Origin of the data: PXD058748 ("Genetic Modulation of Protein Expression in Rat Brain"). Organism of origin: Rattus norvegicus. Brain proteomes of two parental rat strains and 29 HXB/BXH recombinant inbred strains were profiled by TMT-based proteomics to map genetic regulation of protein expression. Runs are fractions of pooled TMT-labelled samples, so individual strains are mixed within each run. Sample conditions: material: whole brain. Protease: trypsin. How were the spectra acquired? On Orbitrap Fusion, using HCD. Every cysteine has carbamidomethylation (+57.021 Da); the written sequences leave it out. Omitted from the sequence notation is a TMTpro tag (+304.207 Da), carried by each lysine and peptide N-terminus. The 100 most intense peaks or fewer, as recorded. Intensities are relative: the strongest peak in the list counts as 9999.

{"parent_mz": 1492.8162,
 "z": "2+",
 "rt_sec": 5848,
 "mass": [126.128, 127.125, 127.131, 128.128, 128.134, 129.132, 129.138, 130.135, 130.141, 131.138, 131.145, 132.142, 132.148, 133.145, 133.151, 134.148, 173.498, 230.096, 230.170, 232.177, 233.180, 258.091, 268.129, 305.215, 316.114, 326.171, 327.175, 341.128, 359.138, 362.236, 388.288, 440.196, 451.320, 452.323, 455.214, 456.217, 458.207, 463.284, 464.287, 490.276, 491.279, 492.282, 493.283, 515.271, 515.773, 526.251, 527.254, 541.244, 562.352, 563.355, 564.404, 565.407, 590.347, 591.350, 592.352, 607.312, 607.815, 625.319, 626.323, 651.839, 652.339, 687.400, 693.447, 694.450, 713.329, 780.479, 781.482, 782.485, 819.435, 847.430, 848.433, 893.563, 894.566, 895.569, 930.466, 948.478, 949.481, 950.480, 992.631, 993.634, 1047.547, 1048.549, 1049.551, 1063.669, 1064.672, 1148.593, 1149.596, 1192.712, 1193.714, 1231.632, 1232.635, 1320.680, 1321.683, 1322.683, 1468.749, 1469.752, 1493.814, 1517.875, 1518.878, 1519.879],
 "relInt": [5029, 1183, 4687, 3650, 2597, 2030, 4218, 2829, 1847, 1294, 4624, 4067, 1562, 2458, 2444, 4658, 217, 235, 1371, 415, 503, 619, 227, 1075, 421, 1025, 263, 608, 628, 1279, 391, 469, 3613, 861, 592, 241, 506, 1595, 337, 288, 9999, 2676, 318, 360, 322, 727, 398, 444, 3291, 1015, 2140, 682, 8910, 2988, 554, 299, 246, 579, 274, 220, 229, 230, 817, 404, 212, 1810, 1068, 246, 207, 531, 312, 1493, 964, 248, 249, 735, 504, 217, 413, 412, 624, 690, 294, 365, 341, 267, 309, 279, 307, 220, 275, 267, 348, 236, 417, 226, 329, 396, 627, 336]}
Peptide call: GEVPCTVTTAFPLDEAVLSELK, 0.99
Elemental formula: C121[13C]14H220N26[15N]4O42S | Calculated monoisotopic mass: 2983.6073 Da | Precursor error: +3.5 ppm | Explained intensity: 94% | Cleavages seen: 18 of 21 | Precursor neutral mass: 2983.618 Da | Residues whose order the peaks leave open: T9-A10, P12-D14
Ions assigned: 126.128 = reporter ion; 127.125 = reporter ion; 127.131 = reporter ion; 128.128 = reporter ion; 128.134 = reporter ion; 129.132 = reporter ion; 129.138 = reporter ion; 130.135 = reporter ion; 130.141 = reporter ion; 131.138 = reporter ion; 131.145 = reporter ion; 132.142 = reporter ion; 132.148 = reporter ion; 133.145 = reporter ion; 133.151 = reporter ion; 134.148 = reporter ion; 230.096 = PC-CO internal; 258.091 = PC internal; 305.215 = cleaved tag; 316.114 = DEA internal; 326.171 = EVP internal; 327.175 = EVP internal isotope; 341.128 = PCT-H2O internal; 359.138 = PCT internal; 362.236 = b1; 451.320 = y1; 452.323 = y1 isotope; 455.214 = PLDE internal; 456.217 = PLDE internal isotope; 458.207 = VPCT internal; 463.284 = a2; 464.287 = a2 isotope; 491.279 = b2; 492.282 = b2 isotope; 493.283 = b2 2nd isotope; 526.251 = PLDEA internal; 527.254 = PLDEA internal isotope; 562.352 = a3; 563.355 = a3 isotope; 564.404 = y2; 565.407 = y2 isotope; 590.347 = b3; 591.350 = b3 isotope; 592.352 = b3 2nd isotope; 625.319 = PLDEAV internal; 626.323 = PLDEAV internal isotope; 687.400 = b4; 693.447 = y3; 694.450 = y3 isotope; 780.479 = y4; 781.482 = y4 isotope; 782.485 = y4 2nd isotope; 819.435 = a5; 847.430 = b5; 848.433 = b5 isotope; 893.563 = y5; 894.566 = y5 isotope; 895.569 = y5 2nd isotope; 930.466 = b6-H2O; 948.478 = b6; 949.481 = b6 isotope; 950.480 = b6 2nd isotope; 992.631 = y6; 993.634 = y6 isotope; 1047.547 = b7; 1048.549 = b7 isotope; 1049.551 = b7 2nd isotope; 1063.669 = y7; 1064.672 = y7 isotope; 1148.593 = b8; 1149.596 = b8 isotope; 1192.712 = y8; 1193.714 = y8 isotope; 1231.632 = b9-H2O; 1232.635 = b9-H2O isotope; 1320.680 = b10; 1321.683 = b10 isotope; 1322.683 = b10 2nd isotope; 1517.875 = y11; 1518.878 = y11 isotope; 1519.879 = y11 2nd isotope